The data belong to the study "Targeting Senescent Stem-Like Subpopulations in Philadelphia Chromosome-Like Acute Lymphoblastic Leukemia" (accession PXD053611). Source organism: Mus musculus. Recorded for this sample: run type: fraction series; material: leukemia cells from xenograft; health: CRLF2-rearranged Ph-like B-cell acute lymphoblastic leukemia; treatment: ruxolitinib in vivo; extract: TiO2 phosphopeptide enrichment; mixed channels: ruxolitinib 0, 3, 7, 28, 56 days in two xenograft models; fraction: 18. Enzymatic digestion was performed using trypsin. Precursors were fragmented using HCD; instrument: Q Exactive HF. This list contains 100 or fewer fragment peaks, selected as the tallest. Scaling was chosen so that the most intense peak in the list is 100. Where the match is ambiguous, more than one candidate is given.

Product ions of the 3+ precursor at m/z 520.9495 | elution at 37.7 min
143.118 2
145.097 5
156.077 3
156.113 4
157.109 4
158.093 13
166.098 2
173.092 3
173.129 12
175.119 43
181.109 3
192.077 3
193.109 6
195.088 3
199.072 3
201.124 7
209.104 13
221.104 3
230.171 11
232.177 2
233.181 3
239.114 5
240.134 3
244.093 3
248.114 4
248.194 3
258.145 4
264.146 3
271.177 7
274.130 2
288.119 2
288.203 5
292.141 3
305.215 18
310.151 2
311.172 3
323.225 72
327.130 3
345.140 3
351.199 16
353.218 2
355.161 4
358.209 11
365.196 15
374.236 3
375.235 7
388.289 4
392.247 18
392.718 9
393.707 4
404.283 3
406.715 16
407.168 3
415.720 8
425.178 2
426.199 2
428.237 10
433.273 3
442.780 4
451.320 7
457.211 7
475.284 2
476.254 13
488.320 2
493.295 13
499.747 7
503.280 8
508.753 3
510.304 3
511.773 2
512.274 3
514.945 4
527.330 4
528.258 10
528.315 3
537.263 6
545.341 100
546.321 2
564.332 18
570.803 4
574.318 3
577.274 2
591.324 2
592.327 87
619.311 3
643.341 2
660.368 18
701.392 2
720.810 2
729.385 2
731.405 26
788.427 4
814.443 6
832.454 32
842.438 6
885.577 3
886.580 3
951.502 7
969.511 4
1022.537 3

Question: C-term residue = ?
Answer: Arginine (R)

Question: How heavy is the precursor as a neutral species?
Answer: Evaluating 3 × (m/z − 1.00728) gives 1559.827 Da.

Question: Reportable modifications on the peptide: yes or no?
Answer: Yes. Modification(s): a TMTpro tag on the N-terminus.

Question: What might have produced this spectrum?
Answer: (+304.21)-SEAHTADGISIR (prob. 0.99)

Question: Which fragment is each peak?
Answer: int. TA-CO = 145.097; y1-H2O = 157.109; y1-NH3 = 158.093; int. TA = 173.092; int. IS-CO = 173.129; y1 = 175.119; int. AH-CO = 181.109; int. IS = 201.124; int. AH = 209.104; int. HT-H2O = 221.104; int. HT = 239.114; int. GIS-H2O = 240.134; int. ADG = 244.093; int. GIS = 258.145; y2-NH3 = 271.177; int. TAD = 288.119; y2 = 288.203; int. AHT-H2O = 292.141; tag ion = 305.215; int. AHT = 310.151; int. TADG = 345.140; y3-NH3 = 358.209; b4^2 = 365.196; y3 = 375.235; b1 = 392.247; b5-H2O^2 = 406.715; b5^2 = 415.720; int. HTAD = 425.178; y9-H2O^2 = 476.254; y4 = 488.320; a2 = 493.295; b7-H2O^2 = 499.747; b2-H2O = 503.280; b7^2 = 508.753; y10-H2O^2 = 511.773; y10-H2O^2 13C = 512.274; precursor-H2O^3 = 514.945; y5-H2O = 527.330; b8-H2O^2 = 528.258; y5-NH3 = 528.315; b8^2 = 537.263; y5 = 545.341; a3 = 564.332; b3-H2O = 574.318; b3 = 592.327; y6-NH3 = 643.341; y6 = 660.368; a4 = 701.392; b4 = 729.385; y7 = 731.405; y8-H2O = 814.443; y8 = 832.454; y9-H2O = 951.502; y9 = 969.511; y10-H2O = 1022.537

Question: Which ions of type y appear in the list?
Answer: y1, y2, y3, y4, y5, y6, y7, y8 and y9.

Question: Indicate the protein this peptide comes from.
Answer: DNA ligase 3 (Lig3, P97386), residues 797 to 808.

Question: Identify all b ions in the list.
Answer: b1, b3, b4, b5, b7 and b8.